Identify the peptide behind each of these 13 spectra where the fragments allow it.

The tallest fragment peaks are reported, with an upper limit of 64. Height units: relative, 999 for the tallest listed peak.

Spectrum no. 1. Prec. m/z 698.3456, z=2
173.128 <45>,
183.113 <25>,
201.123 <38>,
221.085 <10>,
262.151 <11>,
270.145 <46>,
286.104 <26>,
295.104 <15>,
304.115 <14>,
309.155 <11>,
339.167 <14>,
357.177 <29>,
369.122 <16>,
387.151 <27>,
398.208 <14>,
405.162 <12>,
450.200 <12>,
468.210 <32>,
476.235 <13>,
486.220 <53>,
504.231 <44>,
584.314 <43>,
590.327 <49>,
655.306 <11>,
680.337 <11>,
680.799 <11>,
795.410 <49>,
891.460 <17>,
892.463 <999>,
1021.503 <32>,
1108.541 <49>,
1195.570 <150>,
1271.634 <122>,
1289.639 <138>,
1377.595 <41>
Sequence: VTSSEPPNPASSSK(+8.01)
Confidence: high, 90%
Modified residues: a heavy SILAC label on K14
Mass error: -0.2 ppm
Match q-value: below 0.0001
Neutral mass: 1394.677 Da
Order not shown by the fragments: V1-T2, P7-N8, P9-K14
Fragment assignments:
- 584.314: y6
- 795.410: y8
- 398.208: y8(2+)
- 892.463: y9
- 1021.503: y10
- 1108.541: y11
- 1195.570: y12
- 201.123: b2
- 504.231: b5
- 183.113: b2-18
- 270.145: b3-18
- 357.177: b4-18
- 486.220: b5-18
- 173.128: a2
- 476.235: a5
- 286.104: SSE-18 internal
- 304.115: SSE internal
- 309.155: PPN internal
- 405.162: TSSE internal

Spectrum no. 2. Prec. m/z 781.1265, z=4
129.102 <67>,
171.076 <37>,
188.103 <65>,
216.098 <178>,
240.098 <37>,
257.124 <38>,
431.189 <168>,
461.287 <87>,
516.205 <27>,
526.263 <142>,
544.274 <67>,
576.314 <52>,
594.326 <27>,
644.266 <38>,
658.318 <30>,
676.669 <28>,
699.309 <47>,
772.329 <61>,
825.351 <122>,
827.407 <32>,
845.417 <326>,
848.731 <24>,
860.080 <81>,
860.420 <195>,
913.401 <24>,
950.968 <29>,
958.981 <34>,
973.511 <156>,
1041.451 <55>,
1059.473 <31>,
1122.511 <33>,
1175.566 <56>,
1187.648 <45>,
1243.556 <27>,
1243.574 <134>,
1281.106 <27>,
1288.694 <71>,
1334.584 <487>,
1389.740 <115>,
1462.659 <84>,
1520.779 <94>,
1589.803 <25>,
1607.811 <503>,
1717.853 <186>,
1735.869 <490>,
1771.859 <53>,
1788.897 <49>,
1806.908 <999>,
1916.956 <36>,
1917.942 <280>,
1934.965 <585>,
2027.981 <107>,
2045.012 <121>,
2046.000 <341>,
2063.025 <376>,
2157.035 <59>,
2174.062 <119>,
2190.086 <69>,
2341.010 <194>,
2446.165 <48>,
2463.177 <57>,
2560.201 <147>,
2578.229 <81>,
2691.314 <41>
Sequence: NTNTINN(+0.98)GTQQQAQSMTTTIKPGDDWKK
Confidence: high, 90%
Modified residues: deamidation on N7
Mass error: -0.4 ppm
Neutral mass: 3120.477 Da
Order not shown by the fragments: N1-T2, N3-T4, N7-Q10, T19-I20, P22-D24, W26-K28
Fragment assignments:
- 461.287: y3
- 576.314: y4
- 845.417: y7
- 973.511: y8
- 1187.648: y10
- 594.326: y10(2+)
- 1288.694: y11
- 1389.740: y12
- 1520.779: y13
- 1607.811: y14
- 1735.869: y15
- 1806.908: y16
- 1934.965: y17
- 2063.025: y18
- 2578.229: y23
- 860.080: y23(3+)
- 2691.314: y24
- 216.098: b2
- 431.189: b4
- 544.274: b5
- 658.318: b6
- 1059.473: b10
- 129.102: y1-18
- 827.407: y7-18
- 1589.803: y14-18
- 1717.853: y15-18
- 1788.897: y16-18
- 1916.956: y17-18
- 1917.942: y17-17
- 958.981: y17-18(2+)
- 2045.012: y18-18
- 2046.000: y18-17
- 2174.062: y19-17
- 2446.165: y22-18
- 2560.201: y23-18
- 1281.106: y23-17(2+)
- 526.263: b5-18
- 913.401: b9-18
- 188.103: a2
- 257.124: QQ internal
- 699.309: PGDDWK internal
- 860.420: y23(3+) 13C

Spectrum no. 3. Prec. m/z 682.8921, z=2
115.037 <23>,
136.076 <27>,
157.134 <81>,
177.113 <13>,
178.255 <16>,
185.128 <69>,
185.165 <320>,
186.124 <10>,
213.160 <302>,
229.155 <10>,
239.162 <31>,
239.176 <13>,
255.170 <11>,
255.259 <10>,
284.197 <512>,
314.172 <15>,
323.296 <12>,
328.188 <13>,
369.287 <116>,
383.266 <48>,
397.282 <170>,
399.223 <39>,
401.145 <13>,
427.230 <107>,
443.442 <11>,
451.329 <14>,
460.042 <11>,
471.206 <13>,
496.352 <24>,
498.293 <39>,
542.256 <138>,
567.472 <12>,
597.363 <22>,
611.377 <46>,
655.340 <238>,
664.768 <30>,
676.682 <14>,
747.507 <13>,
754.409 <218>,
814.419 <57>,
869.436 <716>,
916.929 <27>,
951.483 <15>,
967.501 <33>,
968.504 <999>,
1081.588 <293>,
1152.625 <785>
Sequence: LVAIVDVIDQNR(+10.01)
Confidence: very high, 99%
Modified residues: a heavy SILAC label on R12
Mass error: -0.2 ppm
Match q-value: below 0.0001
Neutral mass: 1363.770 Da
Order not shown by the fragments: L1-V2, Q10-N11
Fragment assignments:
- 185.128: y1
- 427.230: y3
- 542.256: y4
- 655.340: y5
- 754.409: y6
- 869.436: y7
- 968.504: y8
- 1081.588: y9
- 1152.625: y10
- 213.160: b2
- 284.197: b3
- 397.282: b4
- 496.352: b5
- 611.377: b6
- 951.483: y8-17
- 185.165: a2
- 369.287: a4
- 314.172: VDV internal
- 328.188: IVD internal
- 383.266: VAIV internal
- 399.223: AIVD internal

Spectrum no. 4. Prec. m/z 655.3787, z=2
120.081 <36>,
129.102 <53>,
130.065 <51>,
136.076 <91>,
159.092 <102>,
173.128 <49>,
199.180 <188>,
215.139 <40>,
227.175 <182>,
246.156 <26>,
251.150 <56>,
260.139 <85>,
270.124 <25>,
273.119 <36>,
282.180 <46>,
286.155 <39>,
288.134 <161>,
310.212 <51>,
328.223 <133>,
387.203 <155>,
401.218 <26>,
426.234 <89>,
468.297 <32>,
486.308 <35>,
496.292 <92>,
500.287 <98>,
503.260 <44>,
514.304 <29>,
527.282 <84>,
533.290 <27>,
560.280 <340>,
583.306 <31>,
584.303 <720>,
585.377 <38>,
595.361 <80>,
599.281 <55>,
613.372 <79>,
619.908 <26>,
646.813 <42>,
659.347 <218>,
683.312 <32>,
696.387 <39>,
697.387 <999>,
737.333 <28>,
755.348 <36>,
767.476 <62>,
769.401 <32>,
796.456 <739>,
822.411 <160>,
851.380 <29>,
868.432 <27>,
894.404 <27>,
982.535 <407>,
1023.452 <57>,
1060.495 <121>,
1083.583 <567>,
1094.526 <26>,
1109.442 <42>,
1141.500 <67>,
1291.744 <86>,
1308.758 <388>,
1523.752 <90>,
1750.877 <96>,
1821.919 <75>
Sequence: LLTWVIGTGSPR(+10.01)
Confidence: very high, 99%
Modified residues: a heavy SILAC label on R12
Mass error: -0.1 ppm
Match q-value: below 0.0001
Neutral mass: 1308.743 Da
Order not shown by the fragments: G9-S10, P11-R12
Fragment assignments:
- 282.180: y2
- 426.234: y4
- 527.282: y5
- 584.303: y6
- 697.387: y7
- 796.456: y8
- 982.535: y9
- 1083.583: y10
- 227.175: b2
- 328.223: b3
- 514.304: b4
- 613.372: b5
- 533.290: y10-18(2+)
- 310.212: b3-18
- 496.292: b4-18
- 595.361: b5-18
- 199.180: a2
- 486.308: a4
- 585.377: a5
- 215.139: LT internal
- 260.139: TW-28 internal
- 270.124: TW-18 internal
- 286.155: WV internal
- 288.134: TW internal
- 387.203: TWV internal
- 401.218: LTW internal
- 500.287: LTWV internal
- 159.092: W immonium

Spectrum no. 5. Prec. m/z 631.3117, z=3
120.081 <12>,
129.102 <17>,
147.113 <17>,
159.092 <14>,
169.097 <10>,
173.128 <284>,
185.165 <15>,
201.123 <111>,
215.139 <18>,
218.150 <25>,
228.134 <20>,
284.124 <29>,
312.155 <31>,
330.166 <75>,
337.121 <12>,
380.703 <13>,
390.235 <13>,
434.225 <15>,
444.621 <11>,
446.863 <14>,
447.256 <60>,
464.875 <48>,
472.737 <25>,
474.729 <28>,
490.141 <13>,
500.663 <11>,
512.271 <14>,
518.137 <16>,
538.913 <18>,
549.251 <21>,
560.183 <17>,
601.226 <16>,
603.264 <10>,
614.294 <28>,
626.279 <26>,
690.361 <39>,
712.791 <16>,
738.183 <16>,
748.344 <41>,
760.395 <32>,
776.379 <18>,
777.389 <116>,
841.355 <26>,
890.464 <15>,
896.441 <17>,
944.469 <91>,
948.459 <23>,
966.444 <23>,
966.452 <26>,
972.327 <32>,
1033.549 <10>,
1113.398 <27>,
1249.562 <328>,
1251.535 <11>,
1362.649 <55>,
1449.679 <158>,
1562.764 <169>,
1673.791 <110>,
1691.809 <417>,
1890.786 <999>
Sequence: TVELSIPADPANLDSEAK, carrying a sodium ion in place of a proton (+21.982 Da) at an undetermined site
Confidence: high, 90%
Neutral mass: 1890.913 Da
Fragment assignments:
- 147.113: y1
- 218.150: y2
- 434.225: y4
- 549.251: y5
- 776.379: y7
- 944.469: y9
- 472.737: y9(2+)
- 1249.562: y12
- 1362.649: y13
- 1449.679: y14
- 1562.764: y15
- 1691.809: y16
- 201.123: b2
- 330.166: b3
- 948.459: b9
- 129.102: y1-18
- 1673.791: y16-18
- 312.155: b3-18
- 512.271: b5-18
- 173.128: a2
- 169.097: PA internal
- 228.134: NL internal

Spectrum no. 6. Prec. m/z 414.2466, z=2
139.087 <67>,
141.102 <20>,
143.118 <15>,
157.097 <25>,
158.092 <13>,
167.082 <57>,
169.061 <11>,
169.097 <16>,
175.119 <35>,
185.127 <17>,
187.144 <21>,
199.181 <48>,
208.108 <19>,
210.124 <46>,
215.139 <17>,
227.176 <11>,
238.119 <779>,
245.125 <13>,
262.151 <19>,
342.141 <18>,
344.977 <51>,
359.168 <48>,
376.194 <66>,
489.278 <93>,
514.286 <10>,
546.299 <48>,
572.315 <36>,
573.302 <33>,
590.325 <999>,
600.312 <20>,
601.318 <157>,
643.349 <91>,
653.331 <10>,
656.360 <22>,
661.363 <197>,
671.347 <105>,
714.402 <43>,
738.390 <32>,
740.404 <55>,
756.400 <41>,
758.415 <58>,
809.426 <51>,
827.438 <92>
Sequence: ILSTIDR(+10.01)
Confidence: moderate, 75%
Neutral mass: 826.479 Da
Fragment assignments:
- 185.127: y1
- 514.286: y4
- 601.318: y5
- 714.402: y6
- 227.176: b2
- 199.181: a2

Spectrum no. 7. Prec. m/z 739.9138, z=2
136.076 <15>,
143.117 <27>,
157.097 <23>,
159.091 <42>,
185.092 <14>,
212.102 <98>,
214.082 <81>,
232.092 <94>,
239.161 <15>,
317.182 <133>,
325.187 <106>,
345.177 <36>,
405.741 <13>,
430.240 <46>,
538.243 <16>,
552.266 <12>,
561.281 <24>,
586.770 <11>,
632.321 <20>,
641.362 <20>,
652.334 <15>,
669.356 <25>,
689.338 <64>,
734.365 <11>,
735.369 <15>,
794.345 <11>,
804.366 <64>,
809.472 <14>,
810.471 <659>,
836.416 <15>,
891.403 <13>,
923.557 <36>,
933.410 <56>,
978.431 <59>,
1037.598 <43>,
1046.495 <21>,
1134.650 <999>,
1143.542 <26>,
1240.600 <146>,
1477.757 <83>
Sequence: SSGLPNIPVQTISR(+10.01)
Confidence: high, 90%
Modified residues: a heavy SILAC label on R14
Mass error: +0.2 ppm
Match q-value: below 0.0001
Neutral mass: 1477.813 Da
Order not shown by the fragments: S1-G3, P8-R14
Fragment assignments:
- 810.471: y7
- 405.741: y7(2+)
- 923.557: y8
- 1037.598: y9
- 1134.650: y10
- 232.092: b3
- 345.177: b4
- 669.356: b7
- 214.082: b3-18
- 652.334: b7-17
- 317.182: a4
- 641.362: a7
- 212.102: PN internal
- 325.187: LPN internal

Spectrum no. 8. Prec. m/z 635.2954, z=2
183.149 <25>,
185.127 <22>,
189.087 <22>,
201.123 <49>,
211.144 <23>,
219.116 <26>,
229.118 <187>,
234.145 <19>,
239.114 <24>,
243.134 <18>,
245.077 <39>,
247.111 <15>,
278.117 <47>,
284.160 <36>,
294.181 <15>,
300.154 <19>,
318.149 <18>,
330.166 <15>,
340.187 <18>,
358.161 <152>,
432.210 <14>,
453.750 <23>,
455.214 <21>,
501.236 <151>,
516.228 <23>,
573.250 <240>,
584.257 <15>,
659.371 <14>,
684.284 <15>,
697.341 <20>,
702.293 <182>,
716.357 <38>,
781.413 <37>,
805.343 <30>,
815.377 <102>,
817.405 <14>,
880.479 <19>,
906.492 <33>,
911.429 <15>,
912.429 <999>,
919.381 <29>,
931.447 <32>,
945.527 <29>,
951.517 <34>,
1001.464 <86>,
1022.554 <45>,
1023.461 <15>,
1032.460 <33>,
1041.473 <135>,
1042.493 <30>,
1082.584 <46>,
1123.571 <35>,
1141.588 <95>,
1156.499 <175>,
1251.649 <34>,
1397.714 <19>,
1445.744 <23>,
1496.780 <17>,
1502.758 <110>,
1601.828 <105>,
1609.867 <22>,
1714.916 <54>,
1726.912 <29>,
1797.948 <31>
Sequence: IDEPLEGSEDR(+10.01)
Confidence: very high, 99%
Modified residues: a heavy SILAC label on R11
Mass error: +0.2 ppm
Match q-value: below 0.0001
Neutral mass: 1268.576 Da
Order not shown by the fragments: S8-E9
Fragment assignments:
- 185.127: y1
- 300.154: y2
- 516.228: y4
- 573.250: y5
- 702.293: y6
- 815.377: y7
- 912.429: y8
- 1041.473: y9
- 1156.499: y10
- 229.118: b2
- 358.161: b3
- 455.214: b4
- 697.341: b6
- 684.284: y6-18
- 1023.461: y9-18
- 201.123: a2
- 330.166: a3
- 183.149: PL-28 internal
- 211.144: PL internal
- 243.134: LE internal
- 245.077: DE internal
- 340.187: EPL internal

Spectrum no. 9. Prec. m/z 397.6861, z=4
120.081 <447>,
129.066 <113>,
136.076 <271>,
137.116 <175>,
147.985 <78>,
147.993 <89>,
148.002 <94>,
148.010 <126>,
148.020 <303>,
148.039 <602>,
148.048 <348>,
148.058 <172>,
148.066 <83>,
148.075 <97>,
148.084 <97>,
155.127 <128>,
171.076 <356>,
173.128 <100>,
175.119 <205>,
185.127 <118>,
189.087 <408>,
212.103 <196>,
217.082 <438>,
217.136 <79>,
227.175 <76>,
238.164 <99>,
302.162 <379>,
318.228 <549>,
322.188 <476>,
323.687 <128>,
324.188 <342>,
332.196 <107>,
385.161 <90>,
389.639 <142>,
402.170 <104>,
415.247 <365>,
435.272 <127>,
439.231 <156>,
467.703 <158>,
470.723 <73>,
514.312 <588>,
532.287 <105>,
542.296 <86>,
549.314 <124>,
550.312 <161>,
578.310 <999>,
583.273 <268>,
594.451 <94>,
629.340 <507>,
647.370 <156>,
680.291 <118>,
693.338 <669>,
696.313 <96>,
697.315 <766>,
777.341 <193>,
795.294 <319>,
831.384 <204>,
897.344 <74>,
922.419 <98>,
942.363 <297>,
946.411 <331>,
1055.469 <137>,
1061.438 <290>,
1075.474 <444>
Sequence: KVNNADDFPNLFR plus a calcium ion in place of two protons (+37.947 Da), site not determined
Confidence: high, 90%
Neutral mass: 1586.715 Da
Fragment assignments:
- 175.119: y1
- 322.188: y2
- 435.272: y3
- 549.314: y4
- 323.687: y5(2+)
- 946.411: y7
- 1061.438: y8
- 795.294: b7
- 942.363: b8
- 532.287: y4-17
- 629.340: y5-17
- 439.231: b4-17
- 389.639: b7-17(2+)
- 120.081: F immonium

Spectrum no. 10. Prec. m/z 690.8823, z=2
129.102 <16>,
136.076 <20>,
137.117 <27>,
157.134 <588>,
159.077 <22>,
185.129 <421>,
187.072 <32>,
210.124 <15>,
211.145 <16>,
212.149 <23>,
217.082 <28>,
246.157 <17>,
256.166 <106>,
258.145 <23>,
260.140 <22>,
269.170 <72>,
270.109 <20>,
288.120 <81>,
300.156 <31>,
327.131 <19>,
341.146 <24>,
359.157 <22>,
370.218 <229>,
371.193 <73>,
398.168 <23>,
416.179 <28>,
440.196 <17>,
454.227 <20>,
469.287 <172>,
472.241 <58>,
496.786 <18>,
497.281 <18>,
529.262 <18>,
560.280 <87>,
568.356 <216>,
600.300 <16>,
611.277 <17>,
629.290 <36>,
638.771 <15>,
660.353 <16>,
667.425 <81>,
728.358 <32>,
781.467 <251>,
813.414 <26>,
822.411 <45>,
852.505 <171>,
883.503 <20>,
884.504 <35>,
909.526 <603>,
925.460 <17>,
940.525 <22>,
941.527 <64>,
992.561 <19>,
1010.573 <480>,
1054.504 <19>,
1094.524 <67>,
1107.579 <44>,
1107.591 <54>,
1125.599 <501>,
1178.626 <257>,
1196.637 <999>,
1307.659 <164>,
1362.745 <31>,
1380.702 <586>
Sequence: AIADTGANVVVTGGK(+8.01)
Confidence: very high, 99%
Modified residues: a heavy SILAC label on K15
Mass error: +0.0 ppm
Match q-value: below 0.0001
Neutral mass: 1379.750 Da
Order not shown by the fragments: A1-I2, G14-K15
Fragment assignments:
- 212.149: y2
- 269.170: y3
- 370.218: y4
- 469.287: y5
- 568.356: y6
- 667.425: y7
- 781.467: y8
- 852.505: y9
- 909.526: y10
- 1010.573: y11
- 1125.599: y12
- 1196.637: y13
- 185.129: b2
- 256.166: b3
- 371.193: b4
- 472.241: b5
- 529.262: b6
- 600.300: b7
- 813.414: b9
- 137.117: y1-18
- 992.561: y11-18
- 496.786: y11-18(2+)
- 497.281: y11-17(2+)
- 1107.591: y12-18
- 1178.626: y13-18
- 454.227: b5-18
- 157.134: a2
- 159.077: TG internal
- 187.072: AD internal
- 217.082: DT internal
- 258.145: VTG internal
- 270.109: ADT-18 internal
- 288.120: ADT internal
- 300.156: IAD internal

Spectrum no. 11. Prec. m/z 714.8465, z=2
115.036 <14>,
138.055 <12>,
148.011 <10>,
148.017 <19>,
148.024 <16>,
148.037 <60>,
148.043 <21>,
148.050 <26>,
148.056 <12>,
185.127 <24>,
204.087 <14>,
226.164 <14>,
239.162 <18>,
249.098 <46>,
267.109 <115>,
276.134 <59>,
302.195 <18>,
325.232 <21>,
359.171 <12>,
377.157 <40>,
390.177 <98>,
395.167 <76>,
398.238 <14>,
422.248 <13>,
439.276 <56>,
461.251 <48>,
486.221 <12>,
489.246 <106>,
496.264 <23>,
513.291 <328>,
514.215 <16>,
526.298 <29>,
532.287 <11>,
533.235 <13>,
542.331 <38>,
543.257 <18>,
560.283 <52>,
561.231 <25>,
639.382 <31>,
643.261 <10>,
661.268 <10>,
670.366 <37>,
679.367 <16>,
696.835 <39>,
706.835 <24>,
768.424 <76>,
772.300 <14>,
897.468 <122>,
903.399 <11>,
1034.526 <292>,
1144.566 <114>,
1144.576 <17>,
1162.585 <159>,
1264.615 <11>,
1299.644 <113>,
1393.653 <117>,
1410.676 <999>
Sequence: EHQHEEIQNVR(+10.01)
Confidence: very high, 99%
Modified residues: a heavy SILAC label on R11
Mass error: +0.2 ppm
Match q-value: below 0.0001
Neutral mass: 1427.678 Da
Order not shown by the fragments: N9-V10
Fragment assignments:
- 185.127: y1
- 398.238: y3
- 526.298: y4
- 639.382: y5
- 768.424: y6
- 897.468: y7
- 1034.526: y8
- 1162.585: y9
- 1299.644: y10
- 267.109: b2
- 395.167: b3
- 661.268: b5
- 903.399: b7
- 1144.576: y9-18
- 249.098: b2-18
- 377.157: b3-18
- 514.215: b4-18
- 643.261: b5-18
- 772.300: b6-18

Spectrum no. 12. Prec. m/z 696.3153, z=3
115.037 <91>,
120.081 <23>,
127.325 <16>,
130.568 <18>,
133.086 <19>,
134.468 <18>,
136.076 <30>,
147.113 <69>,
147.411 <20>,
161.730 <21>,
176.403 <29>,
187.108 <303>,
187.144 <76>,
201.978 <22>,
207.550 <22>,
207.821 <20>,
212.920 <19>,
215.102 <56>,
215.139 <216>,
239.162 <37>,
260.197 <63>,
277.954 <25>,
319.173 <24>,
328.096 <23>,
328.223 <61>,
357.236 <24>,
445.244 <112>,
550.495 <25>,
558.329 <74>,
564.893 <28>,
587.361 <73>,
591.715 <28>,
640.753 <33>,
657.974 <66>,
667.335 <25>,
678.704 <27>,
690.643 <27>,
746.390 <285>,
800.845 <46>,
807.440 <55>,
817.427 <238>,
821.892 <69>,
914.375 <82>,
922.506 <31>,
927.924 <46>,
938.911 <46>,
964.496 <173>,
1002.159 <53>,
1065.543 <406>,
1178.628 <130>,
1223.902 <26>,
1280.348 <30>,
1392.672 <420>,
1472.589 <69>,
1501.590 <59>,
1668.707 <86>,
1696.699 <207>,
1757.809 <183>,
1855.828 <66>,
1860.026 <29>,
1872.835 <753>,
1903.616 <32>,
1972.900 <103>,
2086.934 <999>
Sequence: DVDDGLQAAEEVGYPVMIK, carrying a calcium ion in place of two protons (+37.947 Da) at an undetermined site
Confidence: low, 40%
Neutral mass: 2085.924 Da
Fragment assignments:
- 147.113: y1
- 260.197: y2
- 587.361: y5
- 807.440: y7
- 821.892: y15(2+)
- 1757.809: y16
- 1872.835: y17
- 657.974: y18(3+)
- 215.102: b2
- 1696.699: b16
- 445.244: y8-17(2+)
- 927.924: y17-18(2+)
- 187.108: a2
- 1668.707: a16
- 690.643: prec-17(3+)
- 2086.934: prec
- 136.076: Y immonium

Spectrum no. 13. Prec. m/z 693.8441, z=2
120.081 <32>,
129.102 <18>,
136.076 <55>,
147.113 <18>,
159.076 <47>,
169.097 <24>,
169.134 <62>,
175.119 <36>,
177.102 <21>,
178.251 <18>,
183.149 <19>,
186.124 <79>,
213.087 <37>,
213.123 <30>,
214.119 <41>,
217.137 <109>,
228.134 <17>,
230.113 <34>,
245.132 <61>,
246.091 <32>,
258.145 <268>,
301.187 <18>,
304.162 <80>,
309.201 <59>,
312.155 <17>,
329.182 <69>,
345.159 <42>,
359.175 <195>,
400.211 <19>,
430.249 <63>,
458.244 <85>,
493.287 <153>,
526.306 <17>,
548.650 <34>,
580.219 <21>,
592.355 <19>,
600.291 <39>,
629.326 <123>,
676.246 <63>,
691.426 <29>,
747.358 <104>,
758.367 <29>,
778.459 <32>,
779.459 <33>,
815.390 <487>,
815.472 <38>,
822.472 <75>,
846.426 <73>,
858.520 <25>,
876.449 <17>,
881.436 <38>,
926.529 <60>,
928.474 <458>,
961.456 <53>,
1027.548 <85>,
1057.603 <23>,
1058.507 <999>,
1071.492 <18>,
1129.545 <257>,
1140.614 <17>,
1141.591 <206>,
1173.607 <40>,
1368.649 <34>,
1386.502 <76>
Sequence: TGVAPDVFAENMK(+8.01)
Confidence: very high, 99%
Modified residues: a heavy SILAC label on K13
Mass error: -0.3 ppm
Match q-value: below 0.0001
Neutral mass: 1385.674 Da
Order not shown by the fragments: T1-G2, A9-E10, N11-K13
Fragment assignments:
- 400.211: y3
- 600.291: y5
- 747.358: y6
- 846.426: y7
- 961.456: y8
- 1058.507: y9
- 1129.545: y10
- 159.076: b2
- 258.145: b3
- 329.182: b4
- 301.187: a4
- 228.134: GVA internal
- 312.155: PDV internal
- 120.081: F immonium

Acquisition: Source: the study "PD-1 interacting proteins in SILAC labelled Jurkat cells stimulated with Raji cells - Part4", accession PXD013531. The sample was obtained from Homo sapiens. Digestion was done with trypsin. Mass spectrometer: Orbitrap Fusion Lumos. Note that fragments of known charge are reported as if singly charged.